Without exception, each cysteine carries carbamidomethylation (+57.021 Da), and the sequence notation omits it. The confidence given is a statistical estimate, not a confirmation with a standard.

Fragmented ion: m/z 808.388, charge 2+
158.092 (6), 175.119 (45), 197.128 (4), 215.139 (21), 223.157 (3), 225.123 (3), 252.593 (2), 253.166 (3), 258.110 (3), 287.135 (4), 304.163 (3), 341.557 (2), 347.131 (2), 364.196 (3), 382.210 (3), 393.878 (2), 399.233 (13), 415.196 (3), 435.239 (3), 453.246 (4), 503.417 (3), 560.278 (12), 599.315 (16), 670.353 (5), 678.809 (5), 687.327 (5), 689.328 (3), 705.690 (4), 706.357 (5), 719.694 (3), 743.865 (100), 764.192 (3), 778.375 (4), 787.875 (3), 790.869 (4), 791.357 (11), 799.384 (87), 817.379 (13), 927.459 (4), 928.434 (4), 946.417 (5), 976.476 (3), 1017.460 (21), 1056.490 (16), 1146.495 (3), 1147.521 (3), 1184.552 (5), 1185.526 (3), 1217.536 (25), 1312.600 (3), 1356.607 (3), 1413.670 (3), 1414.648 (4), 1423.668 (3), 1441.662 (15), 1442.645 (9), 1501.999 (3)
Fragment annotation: y1 at 175.119, y2 at 304.163, y4 at 560.278, y5 at 689.328, y6 at 817.379, y7 at 946.417, y8 at 1017.460, y9 at 1146.495, y10 at 1217.536, y11(2+) at 687.327, y12(2+) at 743.865, b3 at 399.233, b5 at 599.315, b6 at 670.353, b7 at 799.384, b8 at 927.459, b9 at 1056.490, b10 at 1184.552, b11 at 1312.600, b12 at 1441.662, y1-NH3 at 158.092, y2-NH3 at 287.135, y3-NH3 at 415.196, y11-NH3 at 1356.607, y11-NH3(2+) at 678.809, b2-H2O at 225.123, b3-NH3 at 382.210, b4-NH3 at 453.246, b12-H2O at 1423.668, a2 at 215.139, internal-EQ at 258.110
Interpretation: EIRAEAEQQ(deam)QQER
Confidence in the match: 85%
Next best: EIRAEAEQ(deam)QQQER, probability 15%
The doubt is over which residue is modified.
Matched intensity: 82% | Bond coverage: 12 of 12 | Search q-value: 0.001 | Protein match: Phakinin (BFSP2, Q13515) | Residues: 376-388 | Precursor neutral mass: 1614.761 Da | Residues whose order the peaks leave open: none

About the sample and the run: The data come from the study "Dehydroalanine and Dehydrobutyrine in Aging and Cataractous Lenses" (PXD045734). The sample was taken from Homo sapiens. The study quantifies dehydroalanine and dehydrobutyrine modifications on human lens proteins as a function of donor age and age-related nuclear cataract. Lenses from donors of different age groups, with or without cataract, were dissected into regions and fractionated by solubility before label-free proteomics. Sample details: material: lens fiber cells; extract: urea-insoluble fraction; lens region: inner nucleus. The proteins underwent trypsin digestion. Setup: Q Exactive, HCD.